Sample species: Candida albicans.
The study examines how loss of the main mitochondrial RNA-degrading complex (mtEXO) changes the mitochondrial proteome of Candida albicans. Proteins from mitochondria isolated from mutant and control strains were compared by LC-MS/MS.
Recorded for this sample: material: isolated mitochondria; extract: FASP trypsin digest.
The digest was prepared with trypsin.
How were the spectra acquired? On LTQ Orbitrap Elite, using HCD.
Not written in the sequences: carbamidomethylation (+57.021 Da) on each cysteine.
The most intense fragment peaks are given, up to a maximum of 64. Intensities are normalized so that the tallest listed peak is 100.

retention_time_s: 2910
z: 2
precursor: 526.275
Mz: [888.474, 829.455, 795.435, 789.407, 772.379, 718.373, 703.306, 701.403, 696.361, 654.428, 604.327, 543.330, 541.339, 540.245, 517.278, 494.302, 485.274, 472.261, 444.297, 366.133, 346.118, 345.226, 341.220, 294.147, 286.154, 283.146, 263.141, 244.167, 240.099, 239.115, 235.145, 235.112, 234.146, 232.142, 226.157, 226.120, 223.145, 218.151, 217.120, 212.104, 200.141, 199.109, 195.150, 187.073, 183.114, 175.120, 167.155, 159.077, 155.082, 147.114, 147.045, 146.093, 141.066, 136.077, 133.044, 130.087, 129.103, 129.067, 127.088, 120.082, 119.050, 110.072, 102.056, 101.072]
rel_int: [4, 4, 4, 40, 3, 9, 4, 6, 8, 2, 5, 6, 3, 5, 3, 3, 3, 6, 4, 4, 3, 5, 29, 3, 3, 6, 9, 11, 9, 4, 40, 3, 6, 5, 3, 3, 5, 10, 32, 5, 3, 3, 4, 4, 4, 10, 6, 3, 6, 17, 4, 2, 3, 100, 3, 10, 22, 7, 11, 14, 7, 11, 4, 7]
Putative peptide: YVANCVLGR, 99%
PTMs: only the fixed ones
Calculated mass: 1050.5280 Da
Explained intensity: 41%
Cleavages seen: 8 of 8
Source protein: Fumarate reductase (OSM2, Q5AKX2)
Location: 630-638
Taxon: Candida albicans
Neutral mass: 1050.535 Da
Order not fixed by the main ion series: none
Fragment matches:
133.044  imm C(cam)
136.077  imm Y
175.120  y1
232.142  y2
235.145  a2
263.141  b2
345.226  y3
346.118  internal ANC
444.297  y4
604.327  y5
718.373  y6
772.379  y7-NH3
789.407  y7
888.474  y8